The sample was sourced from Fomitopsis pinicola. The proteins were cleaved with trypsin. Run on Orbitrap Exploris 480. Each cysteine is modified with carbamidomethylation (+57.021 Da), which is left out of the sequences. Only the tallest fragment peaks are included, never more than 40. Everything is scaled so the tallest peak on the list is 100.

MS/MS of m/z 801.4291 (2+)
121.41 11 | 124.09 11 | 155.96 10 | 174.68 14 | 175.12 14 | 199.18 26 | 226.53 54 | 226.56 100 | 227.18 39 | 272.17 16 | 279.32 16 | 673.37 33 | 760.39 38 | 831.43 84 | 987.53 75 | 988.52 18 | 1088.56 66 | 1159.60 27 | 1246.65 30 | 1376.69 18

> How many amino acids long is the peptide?
The peptide has 16 residues.

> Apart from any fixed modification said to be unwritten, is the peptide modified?
Modifications to report: none.

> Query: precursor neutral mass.
1600.844 Da, i.e. (m/z − 1.00728) × 2.

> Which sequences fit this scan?
* LLESATGVASPTTQAR (0.99)

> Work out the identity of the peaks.
175.12 y1; 199.18 a2; 227.18 b2; 673.37 y6; 760.39 y7; 831.43 y8; 987.53 y10; 1088.56 y11; 1159.60 y12; 1246.65 y13